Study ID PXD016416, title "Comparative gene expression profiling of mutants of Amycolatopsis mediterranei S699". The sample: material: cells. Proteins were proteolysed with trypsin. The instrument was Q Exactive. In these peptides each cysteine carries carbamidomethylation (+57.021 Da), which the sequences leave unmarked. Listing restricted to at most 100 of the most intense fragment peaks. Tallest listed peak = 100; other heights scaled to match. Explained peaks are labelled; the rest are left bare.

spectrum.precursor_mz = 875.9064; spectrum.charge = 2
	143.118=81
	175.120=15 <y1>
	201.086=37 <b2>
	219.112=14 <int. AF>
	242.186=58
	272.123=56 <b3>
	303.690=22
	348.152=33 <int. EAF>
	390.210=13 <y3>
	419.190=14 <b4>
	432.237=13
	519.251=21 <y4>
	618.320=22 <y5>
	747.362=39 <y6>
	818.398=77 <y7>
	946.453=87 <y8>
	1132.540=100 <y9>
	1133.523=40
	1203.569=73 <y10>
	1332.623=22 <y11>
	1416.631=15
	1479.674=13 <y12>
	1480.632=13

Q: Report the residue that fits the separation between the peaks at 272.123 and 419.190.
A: The interval measures 147.067 and matches phenylalanine (F), residue mass 147.068.

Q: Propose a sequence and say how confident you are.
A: AEAFEAWQAEVEQSR - 99%

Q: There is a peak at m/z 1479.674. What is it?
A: m/z 1479.674, ion y12, the last 12 residues (FEAWQAEVEQSR), charge 1+.

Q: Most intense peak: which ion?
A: The ion observed at m/z 1132.540 is y9. It represents the last 9 residues (WQAEVEQSR), charge 1+.